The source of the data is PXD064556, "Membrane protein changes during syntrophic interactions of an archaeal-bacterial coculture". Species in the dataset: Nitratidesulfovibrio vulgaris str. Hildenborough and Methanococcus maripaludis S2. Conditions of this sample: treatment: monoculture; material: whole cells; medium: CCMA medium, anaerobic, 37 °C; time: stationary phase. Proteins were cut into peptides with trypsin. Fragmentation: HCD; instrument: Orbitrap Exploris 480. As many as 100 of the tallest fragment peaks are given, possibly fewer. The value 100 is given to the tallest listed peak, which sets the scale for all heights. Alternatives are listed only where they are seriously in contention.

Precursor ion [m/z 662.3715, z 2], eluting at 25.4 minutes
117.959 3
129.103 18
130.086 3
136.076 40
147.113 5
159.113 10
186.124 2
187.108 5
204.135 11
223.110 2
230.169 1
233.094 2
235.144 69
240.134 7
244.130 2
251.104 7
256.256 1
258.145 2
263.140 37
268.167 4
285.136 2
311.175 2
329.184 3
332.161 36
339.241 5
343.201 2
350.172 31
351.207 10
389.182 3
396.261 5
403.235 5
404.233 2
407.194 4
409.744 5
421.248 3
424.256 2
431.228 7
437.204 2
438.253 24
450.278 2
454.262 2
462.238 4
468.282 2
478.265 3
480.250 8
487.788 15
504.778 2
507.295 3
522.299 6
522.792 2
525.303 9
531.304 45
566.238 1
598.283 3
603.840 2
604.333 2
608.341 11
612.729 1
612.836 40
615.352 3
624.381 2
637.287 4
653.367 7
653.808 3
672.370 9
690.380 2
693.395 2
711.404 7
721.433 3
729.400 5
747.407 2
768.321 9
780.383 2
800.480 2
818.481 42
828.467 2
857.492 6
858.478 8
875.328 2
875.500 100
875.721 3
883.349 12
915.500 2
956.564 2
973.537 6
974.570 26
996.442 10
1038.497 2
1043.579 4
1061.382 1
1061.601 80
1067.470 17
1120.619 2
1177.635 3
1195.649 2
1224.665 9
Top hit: VYSVGPLKEFGK (very high)
Modified residues: none
Matched intensity: 81%
Bonds covered: 11 of 11
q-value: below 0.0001
From protein: Small ribosomal subunit protein uS2 (rps2, Q6LZG2)
Protein positions: 75-86
Taxon: Methanococcus maripaludis
Stretches of unproven order: none
Marked peaks:
129.103,y1-H2O
130.086,y1-NH3
136.076,imm Y
147.113,y1
186.124,y2-H2O
187.108,y2-NH3
204.135,y2
223.110,internal YS-CO
233.094,internal YS-H2O
235.144,a2
244.130,internal SVG
251.104,internal YS
263.140,b2
268.167,internal GPL
332.161,b3-H2O
339.241,internal PLK
350.172,b3
351.207,y3
396.261,internal GPLK
407.194,internal YSVG
409.744,y7(2+)
431.228,b4-H2O
438.253,y8(2+)
462.238,y4-H2O
468.282,internal PLKE
478.265,b9-H2O(2+)
480.250,y4
487.788,y9(2+)
522.299,y10-H2O(2+)
522.792,y10-NH3(2+)
531.304,y10(2+)
608.341,y5
612.836,y11(2+)
615.352,internal PLKEF
653.367,precursor-H2O(2+)
672.370,internal PLKEFG
721.433,y6
818.481,y7
857.492,y8-H2O
858.478,y8-NH3
875.500,y8
956.564,y9-H2O
973.537,b9
974.570,y9
1061.601,y10
1177.635,b11
1224.665,y11
Apparently also in the isolation window: EKALDMAEMMR [z=2] - b2 258.145, b3 329.184, y3 437.204, y6 768.321, y7 883.349, y9 1067.470